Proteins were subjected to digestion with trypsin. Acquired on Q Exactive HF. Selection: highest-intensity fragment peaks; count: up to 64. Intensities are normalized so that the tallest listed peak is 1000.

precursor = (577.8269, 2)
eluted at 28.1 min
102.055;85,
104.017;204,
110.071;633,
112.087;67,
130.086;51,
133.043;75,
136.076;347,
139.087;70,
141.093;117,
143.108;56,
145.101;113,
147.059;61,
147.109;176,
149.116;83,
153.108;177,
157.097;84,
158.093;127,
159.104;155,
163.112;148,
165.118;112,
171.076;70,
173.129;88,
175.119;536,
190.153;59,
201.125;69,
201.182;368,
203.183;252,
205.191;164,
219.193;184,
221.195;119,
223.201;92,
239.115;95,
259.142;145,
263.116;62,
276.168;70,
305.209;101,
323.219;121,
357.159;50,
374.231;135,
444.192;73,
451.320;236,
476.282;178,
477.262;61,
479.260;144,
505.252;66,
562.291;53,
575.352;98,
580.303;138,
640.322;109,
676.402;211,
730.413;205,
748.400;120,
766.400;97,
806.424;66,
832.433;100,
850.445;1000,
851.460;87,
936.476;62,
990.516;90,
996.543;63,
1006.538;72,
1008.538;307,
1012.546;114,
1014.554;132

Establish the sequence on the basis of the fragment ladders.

The uncharged mass of the precursor at m/z 577.8269 (2+) is 1153.639 Da.

Series: y; read from: C-terminus; start: water plus a proton (19.018):
y1 175.119: +156.101 = R
y2 276.168: +101.049 = T
y4 476.282: +200.114 = a gap, perhaps L/I + S, or T + V
y5 575.352: +99.070 = V
y6 676.402: +101.050 = T
Last y ion to MH+: 478.24 = an unresolved gap

b series, N-terminal residue first, counted from a proton (1.007):
b? 479.260: +478.253 = possibly S + S, after taking off the terminal +304.21
b? 580.303: +101.043 = T
b? 766.400: +186.097 = a gap, perhaps W, or S + V
Last b ion to whole peptide (MH+, less water): 370.24 = an unresolved gap

b 766.400 plus y 476.282 differs from the neutral mass plus two protons by 87.03 = S
b 766.400 plus y 276.168 differs from the neutral mass plus two protons by 113.09 = L/I

Partial sequence: {478.253}TVSLTR. Each L may be isoleucine.

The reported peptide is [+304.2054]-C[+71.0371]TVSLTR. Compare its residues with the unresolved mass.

[+304.2054]-C[+71.0371] accounts for the 478.253 gap (calc. 478.252).
Whole peptide: calculated 1153.643 Da, measured 1153.639.

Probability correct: 0.90
Identified fragments: 112.087: imm(R-NH3); 158.093: y1-NH3; 175.119: y1; 259.142: y2-NH3; 276.168: y2; 476.282: y4; 479.260: b1; 562.291: b2-H2O; 575.352: y5; 580.303: b2; 676.402: y6; 748.400: b4-H2O; 766.400: b4